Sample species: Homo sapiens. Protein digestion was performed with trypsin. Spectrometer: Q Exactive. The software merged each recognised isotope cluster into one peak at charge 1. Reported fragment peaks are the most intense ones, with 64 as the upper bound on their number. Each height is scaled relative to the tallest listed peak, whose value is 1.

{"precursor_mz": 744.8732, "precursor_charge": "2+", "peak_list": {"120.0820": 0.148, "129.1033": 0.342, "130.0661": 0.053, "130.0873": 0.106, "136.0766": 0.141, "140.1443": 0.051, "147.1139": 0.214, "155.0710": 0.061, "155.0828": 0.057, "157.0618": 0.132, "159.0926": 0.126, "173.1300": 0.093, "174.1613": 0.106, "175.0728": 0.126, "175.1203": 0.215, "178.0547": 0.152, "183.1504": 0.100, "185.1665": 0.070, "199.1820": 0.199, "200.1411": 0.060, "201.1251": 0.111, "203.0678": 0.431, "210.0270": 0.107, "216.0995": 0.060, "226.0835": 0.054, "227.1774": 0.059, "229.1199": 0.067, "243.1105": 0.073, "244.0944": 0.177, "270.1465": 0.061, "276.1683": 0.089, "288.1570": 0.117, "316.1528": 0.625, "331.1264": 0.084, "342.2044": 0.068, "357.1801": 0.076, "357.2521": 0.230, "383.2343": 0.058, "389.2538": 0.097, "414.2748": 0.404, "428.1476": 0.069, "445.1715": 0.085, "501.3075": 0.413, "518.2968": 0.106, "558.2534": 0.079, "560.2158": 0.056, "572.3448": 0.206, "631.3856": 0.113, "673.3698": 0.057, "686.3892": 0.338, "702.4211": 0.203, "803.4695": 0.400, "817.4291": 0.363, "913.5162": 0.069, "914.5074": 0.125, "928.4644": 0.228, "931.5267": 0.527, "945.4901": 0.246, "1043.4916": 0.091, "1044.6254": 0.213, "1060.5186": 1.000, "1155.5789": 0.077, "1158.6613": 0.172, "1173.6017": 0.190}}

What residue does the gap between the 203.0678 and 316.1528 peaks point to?
That is a gap of 113.0850, so it matches leucine or isoleucine (L/I) (residue mass 113.0841).

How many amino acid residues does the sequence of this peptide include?
14 amino acid residues.

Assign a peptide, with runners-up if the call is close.
SDLIDQMNASGPIK (99%)

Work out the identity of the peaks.
y_1-H2O: 129.1033
y_1-NH3: 130.0873
y_1: 147.1139
internal-GP: 155.0828
a_2: 175.0728
internal-LI-CO: 199.1820
internal-DL-CO: 201.1251
b_2: 203.0678
internal-ASG: 216.0995
internal-LI: 227.1774
internal-DL: 229.1199
internal-DQ: 244.0944
a_3: 288.1570
b_3: 316.1528
internal-DLI: 342.2044
internal-IDQ: 357.1801
y_3: 357.2521
y_4: 414.2748
y_5: 501.3075
y_6: 572.3448
y_7: 686.3892
y_8: 817.4291
y_9-NH3: 928.4644
y_9: 945.4901
y_10-NH3: 1043.4916
y_10: 1060.5186
y_11: 1173.6017

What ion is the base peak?
The ion y_10 accounts for m/z 1060.5186: the last 10 residues (DQMNASGPIK), charge 1+.

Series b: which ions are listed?
b2 and b3.

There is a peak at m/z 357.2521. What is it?
The identity of the m/z 357.2521 peak is y_3: the last 3 residues (PIK), charge 1+.